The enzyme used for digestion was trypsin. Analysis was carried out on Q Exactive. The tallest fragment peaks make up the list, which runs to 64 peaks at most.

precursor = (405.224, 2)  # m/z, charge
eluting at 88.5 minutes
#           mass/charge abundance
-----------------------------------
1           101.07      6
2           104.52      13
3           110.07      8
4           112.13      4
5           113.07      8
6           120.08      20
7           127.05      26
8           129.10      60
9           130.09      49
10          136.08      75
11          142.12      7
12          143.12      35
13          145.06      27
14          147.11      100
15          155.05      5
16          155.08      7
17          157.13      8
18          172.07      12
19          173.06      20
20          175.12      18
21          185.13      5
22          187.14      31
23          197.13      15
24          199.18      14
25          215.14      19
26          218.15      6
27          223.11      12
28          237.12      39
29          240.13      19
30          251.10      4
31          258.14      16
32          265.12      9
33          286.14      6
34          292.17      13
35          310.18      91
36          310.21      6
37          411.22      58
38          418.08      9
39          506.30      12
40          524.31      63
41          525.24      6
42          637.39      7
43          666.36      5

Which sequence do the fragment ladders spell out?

The precursor ion (m/z 405.224, charge 2+) has a neutral mass of 808.433 Da.

Here is the y series, read from the C-terminus and starting from water plus a proton (19.018):
y1 147.11: +128.09 = K
y2 310.18: +163.07 = Y
y3 411.22: +101.04 = T
y4 524.31: +113.09 = L/I
y5 637.39: +113.08 = L/I
What remains between the final y ion and the whole peptide (MH+)? 172.05 = tentatively D + G, order unknown

b ions in order from the N-terminus, measured from a proton (1.007):
b2 173.06: +172.05 = tentatively D + G, order unknown
b3 286.14: +113.08 = L/I

These singly charged ions give only part of the sequence: (172.05 Da)LLTYK. Leu and Ile weigh the same, so both are written L.

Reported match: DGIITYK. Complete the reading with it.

172.05 = DG (calculated 172.048)
The whole peptide comes to 808.433 Da, against 808.433 measured.

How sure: 0.99
Peak labels: 129.10 is y1-18 | 130.09 is y1-17 | 136.08 is immonium Y | 145.06 is a2 | 147.11 is y1 | 155.05 is b2-18 | 173.06 is b2 | 187.14 is internal IT-28 | 197.13 is internal IT-18 | 215.14 is internal IT | 237.12 is internal TY-28 | 258.14 is a3 | 265.12 is internal TY | 286.14 is b3 | 292.17 is y2-18 | 310.18 is y2 | 411.22 is y3 | 506.30 is y4-18 | 524.31 is y4 | 637.39 is y5